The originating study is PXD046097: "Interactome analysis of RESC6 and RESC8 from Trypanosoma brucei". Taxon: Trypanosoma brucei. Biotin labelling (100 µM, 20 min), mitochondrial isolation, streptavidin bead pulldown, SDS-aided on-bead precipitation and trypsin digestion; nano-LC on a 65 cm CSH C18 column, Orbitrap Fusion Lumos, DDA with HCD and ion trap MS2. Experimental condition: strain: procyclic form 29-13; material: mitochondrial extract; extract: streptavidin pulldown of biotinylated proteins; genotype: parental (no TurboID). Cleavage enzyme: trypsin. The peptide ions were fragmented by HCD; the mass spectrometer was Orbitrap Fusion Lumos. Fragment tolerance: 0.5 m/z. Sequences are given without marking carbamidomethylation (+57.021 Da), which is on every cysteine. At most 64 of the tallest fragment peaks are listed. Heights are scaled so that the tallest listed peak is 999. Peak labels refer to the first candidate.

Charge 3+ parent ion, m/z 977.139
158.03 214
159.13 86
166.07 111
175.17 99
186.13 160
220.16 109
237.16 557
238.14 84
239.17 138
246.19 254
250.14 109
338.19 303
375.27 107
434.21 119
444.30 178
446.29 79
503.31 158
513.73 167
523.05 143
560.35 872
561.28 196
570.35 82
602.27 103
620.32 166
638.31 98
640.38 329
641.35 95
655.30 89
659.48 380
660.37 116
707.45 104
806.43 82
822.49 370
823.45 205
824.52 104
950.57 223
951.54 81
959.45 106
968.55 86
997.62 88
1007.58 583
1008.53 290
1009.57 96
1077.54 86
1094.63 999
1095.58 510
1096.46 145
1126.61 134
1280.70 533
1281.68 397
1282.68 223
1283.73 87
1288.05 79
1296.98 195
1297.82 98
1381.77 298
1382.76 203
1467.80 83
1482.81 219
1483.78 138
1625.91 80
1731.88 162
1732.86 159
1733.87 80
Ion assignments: 237.16 b2, 338.19 b3, 444.30 y3, 523.05 b10^2+, 602.27 b6-18 or b18^3+, 620.32 b6, 640.38 y5, 641.35 y5 isotope, 997.62 y8, 1126.61 y9, 1282.68 y11, 1283.73 y11 isotope, 1296.98 y24^2+, 1467.80 y13, 1625.91 y15
Matches:
* VHTPANATHDIFGTGQGVEDIEPVHCK (prob. 0.90)
Modified residues: only the fixed ones
Elemental formula: C126H193N37O42S
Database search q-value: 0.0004
Source protein: Flagellum targeting protein kharon1 (Tb10.6k15.1500, Q38A80)
Residues: 273-299